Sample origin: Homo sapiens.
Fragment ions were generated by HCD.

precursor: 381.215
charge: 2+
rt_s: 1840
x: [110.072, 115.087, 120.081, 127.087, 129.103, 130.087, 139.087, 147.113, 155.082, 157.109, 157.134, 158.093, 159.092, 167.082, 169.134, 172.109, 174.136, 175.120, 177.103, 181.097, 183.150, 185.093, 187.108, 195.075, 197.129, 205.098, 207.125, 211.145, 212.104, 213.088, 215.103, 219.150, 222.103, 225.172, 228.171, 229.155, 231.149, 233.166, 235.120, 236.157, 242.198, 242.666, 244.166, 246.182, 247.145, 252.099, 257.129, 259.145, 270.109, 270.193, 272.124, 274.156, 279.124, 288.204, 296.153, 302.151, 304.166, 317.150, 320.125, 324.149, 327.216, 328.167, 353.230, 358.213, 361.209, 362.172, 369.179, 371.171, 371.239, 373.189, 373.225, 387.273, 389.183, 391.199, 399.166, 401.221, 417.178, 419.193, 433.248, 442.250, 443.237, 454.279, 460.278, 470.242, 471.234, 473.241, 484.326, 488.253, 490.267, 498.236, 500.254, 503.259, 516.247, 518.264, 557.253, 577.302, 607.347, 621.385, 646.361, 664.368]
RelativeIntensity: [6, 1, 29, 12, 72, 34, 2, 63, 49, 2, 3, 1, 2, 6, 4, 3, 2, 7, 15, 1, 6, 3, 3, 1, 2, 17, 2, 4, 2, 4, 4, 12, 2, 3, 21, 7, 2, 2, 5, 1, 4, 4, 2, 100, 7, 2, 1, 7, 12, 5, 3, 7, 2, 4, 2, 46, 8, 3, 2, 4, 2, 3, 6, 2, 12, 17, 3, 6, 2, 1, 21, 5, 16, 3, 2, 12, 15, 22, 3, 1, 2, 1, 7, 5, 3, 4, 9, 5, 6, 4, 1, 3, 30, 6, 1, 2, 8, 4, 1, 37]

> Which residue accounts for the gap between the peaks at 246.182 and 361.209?
That is a gap of 115.027, so it matches aspartate (D) (residue mass 115.027).

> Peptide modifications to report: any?
No.

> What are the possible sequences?
#1 PGFVDVK | very high, 99%

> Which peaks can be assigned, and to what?
120.081  immonium F
127.087  a(2)
129.103  y(1)-H2O
130.087  y(1)-NH3
147.113  y(1)
155.082  b(2)
177.103  int(GF-CO)
187.108  int(VD-CO)
205.098  int(GF)
215.103  int(VD)
219.150  int(FV-CO)
228.171  y(2)-H2O
229.155  y(2)-NH3
246.182  y(2)
247.145  int(FV)
274.156  a(3)
302.151  b(3)
304.166  int(GFV)
361.209  y(3)
362.172  int(FVD)
373.225  a(4)
401.221  b(4)
419.193  int(GFVD)
460.278  y(4)
488.253  a(5)
498.236  b(5)-H2O
516.247  b(5)
607.347  y(5)
646.361  y(6)-H2O
664.368  y(6)